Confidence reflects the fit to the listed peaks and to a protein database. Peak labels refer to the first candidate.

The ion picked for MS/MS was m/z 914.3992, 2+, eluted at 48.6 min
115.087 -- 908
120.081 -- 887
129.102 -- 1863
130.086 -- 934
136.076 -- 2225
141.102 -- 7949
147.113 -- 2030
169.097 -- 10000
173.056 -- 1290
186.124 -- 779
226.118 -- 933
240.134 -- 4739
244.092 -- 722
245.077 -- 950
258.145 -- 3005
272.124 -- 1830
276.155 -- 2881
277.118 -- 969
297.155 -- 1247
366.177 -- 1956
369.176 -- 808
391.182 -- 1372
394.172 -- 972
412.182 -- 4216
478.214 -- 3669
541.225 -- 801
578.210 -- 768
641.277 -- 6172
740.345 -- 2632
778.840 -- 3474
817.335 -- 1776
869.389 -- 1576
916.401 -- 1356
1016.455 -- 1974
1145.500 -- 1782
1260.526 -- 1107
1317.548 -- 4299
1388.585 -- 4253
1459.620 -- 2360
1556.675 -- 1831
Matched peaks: 120.081 F immonium; 129.102 y1-H2O; 130.086 y1-NH3; 136.076 Y immonium; 141.102 int PA-CO; 147.113 y1; 169.097 int PA; 173.056 b2; 240.134 int PAA; 244.092 int AGD; 245.077 int DE; 258.145 y2-H2O; 272.124 b3; 276.155 y2; 277.118 int EF; 297.155 int PAAG; 369.176 b4; 391.182 y3; 412.182 int PAAGD; 478.214 y4; 541.225 int PAAGDE; 641.277 y5; 740.345 y6; 778.840 y14^2; 869.389 y7; 1016.455 y8; 1145.500 y9; 1260.526 y10; 1317.548 y11; 1388.585 y12; 1459.620 y13; 1556.675 y14
Candidate: GDVPAAGDEFEVYSDEK
Confidence: 0.99
Chemical formula: C79H114N18O32 | Precursor mass error: -0.4 ppm | Matched intensity: 90% | Cleavages seen: 15 of 16 | Precursor neutral mass: 1826.784 Da | Cleavage: one end was not made by the enzyme | Residues whose order the peaks leave open: G1-D2

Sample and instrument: Taxonomy: Synechococcus elongatus PCC 7942 = FACHB-805. Experimental condition: strain: PCC 7942; material: isolated thylakoid membranes; genotype: wild type; medium: BG11; treatment: growth light (40 µmol photons m-2 s-1); time: 14 days. Digestion was done with trypsin. These spectra were measured on Q Exactive.